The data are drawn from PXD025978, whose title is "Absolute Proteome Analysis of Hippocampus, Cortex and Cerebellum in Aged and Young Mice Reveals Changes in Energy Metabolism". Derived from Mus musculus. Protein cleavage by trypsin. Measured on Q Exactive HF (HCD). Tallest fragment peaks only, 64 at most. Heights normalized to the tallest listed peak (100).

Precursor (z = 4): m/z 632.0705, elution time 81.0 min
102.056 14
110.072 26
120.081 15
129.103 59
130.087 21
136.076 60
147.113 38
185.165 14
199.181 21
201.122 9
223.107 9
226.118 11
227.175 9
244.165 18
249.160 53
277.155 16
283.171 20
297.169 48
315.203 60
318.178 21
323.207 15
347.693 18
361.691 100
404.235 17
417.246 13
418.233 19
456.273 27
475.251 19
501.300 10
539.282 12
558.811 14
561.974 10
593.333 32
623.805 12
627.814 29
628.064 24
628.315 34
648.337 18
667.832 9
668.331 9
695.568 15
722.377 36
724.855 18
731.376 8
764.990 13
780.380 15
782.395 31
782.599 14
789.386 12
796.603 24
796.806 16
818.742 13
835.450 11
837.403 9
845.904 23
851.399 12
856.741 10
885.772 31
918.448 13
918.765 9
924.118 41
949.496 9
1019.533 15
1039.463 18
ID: RWLHEINQNCDDVCRILVGNK
Estimated probability: 99%
Modified residues: none; Theoretical neutral mass: 2524.2427 Da; Matched intensity: 48%; Bonds covered: 12 of 20; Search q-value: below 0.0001; Observed mass: 2524.253 Da; Order not shown by the fragments: R1-L3, C10-D11, V13-L17, G19-N20
Peak labels:
102.056,imm E
110.072,imm H
129.103,y1-H2O
130.087,y1-NH3
147.113,y1
297.169,b4 2+
318.178,y3
361.691,b5 2+
417.246,y4
418.233,b6 2+
456.273,b3
475.251,b7 2+
501.300,y9 2+
539.282,b8 2+
558.811,y10 2+
593.333,b4
627.814,prec-NH3 4+
628.064,prec-NH3 4+ 13C
628.315,prec-NH3 4+ 13C2
667.832,y12 2+
668.331,y12 2+ 13C
722.377,b5
724.855,y13 2+
835.450,b6
845.904,y15 2+
949.496,b7